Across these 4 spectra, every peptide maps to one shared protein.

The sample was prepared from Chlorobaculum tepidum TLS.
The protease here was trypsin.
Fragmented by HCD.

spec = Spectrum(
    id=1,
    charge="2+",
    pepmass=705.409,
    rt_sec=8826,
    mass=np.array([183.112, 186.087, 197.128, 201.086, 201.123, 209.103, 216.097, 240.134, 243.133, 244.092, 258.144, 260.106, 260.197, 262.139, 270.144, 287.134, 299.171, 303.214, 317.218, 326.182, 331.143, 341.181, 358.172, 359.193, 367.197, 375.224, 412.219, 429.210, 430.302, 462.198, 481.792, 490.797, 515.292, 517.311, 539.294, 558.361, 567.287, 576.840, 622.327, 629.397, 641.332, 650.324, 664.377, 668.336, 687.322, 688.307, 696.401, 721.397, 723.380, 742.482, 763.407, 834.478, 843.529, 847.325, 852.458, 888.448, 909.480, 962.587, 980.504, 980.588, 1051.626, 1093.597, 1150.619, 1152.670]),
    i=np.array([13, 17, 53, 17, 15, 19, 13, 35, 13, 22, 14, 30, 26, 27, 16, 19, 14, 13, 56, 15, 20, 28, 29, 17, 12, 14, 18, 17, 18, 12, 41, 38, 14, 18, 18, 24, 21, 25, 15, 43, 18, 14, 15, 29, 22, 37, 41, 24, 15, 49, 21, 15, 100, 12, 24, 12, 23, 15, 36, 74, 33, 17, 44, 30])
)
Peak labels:
260.197,y2 +IK
317.218,y3 +G
430.302,y4 +I
558.361,y6 +GA
629.397,y7 +A
742.482,y8 +I
843.529,y9 +T
980.588,y10 +H
490.797,y10²⁺
1051.626,y11 +A
1152.670,y12 +T
576.840,y12²⁺
258.144,b3 +ASV
359.193,b4 +T
567.287,b6 +AH
668.336,b7 +T
852.458,b9 +IA
909.480,b10 +G
1093.597,b12 +AI
1150.619,b13 +G
481.792,y10-H2O²⁺
517.311,y11-H2O²⁺
240.134,b3-H2O
341.181,b4-H2O
412.219,b5-H2O
650.324,b7-H2O
763.407,b8-H2O
539.294,a6
696.401,parent-H2O²⁺
183.112,internal VT-H2O
201.123,internal VT
209.103,internal AH
299.171,internal GAIG
Sequence: ASVTAHTIAGAIGIK
Estimated probability: 99%
Could also be: nothing close

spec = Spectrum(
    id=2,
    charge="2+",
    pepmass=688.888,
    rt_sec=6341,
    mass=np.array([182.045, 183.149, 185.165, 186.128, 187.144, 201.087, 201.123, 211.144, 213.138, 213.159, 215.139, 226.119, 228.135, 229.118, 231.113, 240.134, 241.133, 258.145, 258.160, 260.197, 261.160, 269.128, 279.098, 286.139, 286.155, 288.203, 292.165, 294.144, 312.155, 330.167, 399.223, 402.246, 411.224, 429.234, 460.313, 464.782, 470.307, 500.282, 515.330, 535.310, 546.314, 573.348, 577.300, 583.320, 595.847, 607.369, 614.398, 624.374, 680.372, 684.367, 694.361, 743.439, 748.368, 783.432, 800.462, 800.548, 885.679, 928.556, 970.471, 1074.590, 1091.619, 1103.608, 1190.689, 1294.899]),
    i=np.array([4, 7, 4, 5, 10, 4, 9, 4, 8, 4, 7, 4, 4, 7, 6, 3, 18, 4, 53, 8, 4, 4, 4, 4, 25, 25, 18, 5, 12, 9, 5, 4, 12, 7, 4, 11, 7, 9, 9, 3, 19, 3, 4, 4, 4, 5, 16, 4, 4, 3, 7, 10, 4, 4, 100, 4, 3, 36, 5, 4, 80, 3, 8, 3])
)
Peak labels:
402.246,y3 +VQR
515.330,y4 +L
614.398,y5 +V
743.439,y6 +E
800.462,y7 +G
928.556,y8 +K
464.782,y8²⁺
1091.619,y9 +Y
546.314,y9²⁺
1190.689,y10 +V
595.847,y10²⁺
286.155,b2 +WV
1074.590,b9
783.432,y7-NH3
258.160,a2
680.372,parent-NH3²⁺
185.165,internal VL-CO
201.123,internal EV-CO
213.159,internal VL
228.135,internal VQ
229.118,internal EV
286.139,internal GEV
292.165,internal YK
399.223,internal GEVL
Sequence: WVYKGEVLVQR
Estimated probability: 99%
Could also be: nothing close

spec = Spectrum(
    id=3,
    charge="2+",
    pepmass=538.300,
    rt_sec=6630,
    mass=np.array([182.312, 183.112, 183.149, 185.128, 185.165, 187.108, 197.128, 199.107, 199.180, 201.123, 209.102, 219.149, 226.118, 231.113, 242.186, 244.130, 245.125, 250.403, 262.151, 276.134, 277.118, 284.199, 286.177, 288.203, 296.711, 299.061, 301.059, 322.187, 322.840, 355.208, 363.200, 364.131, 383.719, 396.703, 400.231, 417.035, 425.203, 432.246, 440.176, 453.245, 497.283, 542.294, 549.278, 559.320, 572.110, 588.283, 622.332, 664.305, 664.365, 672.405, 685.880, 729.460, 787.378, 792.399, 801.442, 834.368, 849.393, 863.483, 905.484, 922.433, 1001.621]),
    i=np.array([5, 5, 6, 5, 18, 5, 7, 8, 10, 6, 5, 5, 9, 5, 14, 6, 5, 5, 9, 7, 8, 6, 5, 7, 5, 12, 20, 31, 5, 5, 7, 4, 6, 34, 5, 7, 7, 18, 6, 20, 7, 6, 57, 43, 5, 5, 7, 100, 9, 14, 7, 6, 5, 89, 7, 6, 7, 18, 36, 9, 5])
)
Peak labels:
262.151,y2 +SR
363.200,y3 +T
549.278,y4 +W
664.305,y5 +D
792.399,y6 +K
396.703,y6²⁺
905.484,y7 +I
453.245,y7²⁺
284.199,b3 +GII
245.125,y2-NH3
242.186,internal IK
244.130,internal KD
Sequence: GIIKDWTSR
Estimated probability: 99%
Could also be: nothing close

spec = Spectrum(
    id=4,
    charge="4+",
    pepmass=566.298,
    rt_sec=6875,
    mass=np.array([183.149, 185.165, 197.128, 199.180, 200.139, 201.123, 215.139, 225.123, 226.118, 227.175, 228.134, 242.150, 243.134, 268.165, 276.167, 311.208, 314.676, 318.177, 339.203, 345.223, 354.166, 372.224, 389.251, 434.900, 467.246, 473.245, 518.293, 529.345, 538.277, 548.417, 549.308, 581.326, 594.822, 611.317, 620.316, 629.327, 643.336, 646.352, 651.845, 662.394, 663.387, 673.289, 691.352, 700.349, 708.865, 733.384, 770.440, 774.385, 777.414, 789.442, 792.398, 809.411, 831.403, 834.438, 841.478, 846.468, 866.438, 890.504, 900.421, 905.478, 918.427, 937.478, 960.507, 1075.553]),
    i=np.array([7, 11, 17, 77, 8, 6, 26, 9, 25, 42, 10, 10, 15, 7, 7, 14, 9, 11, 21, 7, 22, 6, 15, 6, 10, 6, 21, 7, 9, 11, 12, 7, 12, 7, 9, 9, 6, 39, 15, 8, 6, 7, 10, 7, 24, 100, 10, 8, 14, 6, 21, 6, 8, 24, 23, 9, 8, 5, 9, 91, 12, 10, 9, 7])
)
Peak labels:
276.167,y2 +TR
389.251,y3 +L
518.293,y4 +E
646.352,y5 +Q
733.384,y6 +S
846.468,y7 +L
960.507,y8 +N
226.118,b3 +PGA
339.203,b4 +I
1075.553,b11
538.277,b11²⁺
594.822,b12²⁺ +I
651.845,b13²⁺ +N
434.900,b13³⁺
708.865,b14²⁺ +N
937.478,b18²⁺
372.224,y3-NH3
629.327,y5-NH3
314.676,y5-H2O²⁺
643.336,b13-NH3²⁺
700.349,b14-NH3²⁺
311.208,a4
242.150,internal GAI
Sequence: PGAIVGHKGEEINNLSQELTR
Estimated probability: 90%
Could also be: nothing close

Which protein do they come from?
Small ribosomal subunit protein uS3 (rpsC, Q8KAH8).

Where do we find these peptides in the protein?
GIIKDWTSR (13-21), PGAIVGHKGEEINNLSQELTR (75-95), ASVTAHTIAGAIGIK (187-201), WVYKGEVLVQR (203-213).

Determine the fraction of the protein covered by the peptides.
Coverage: 56 of 253 residues, 22%.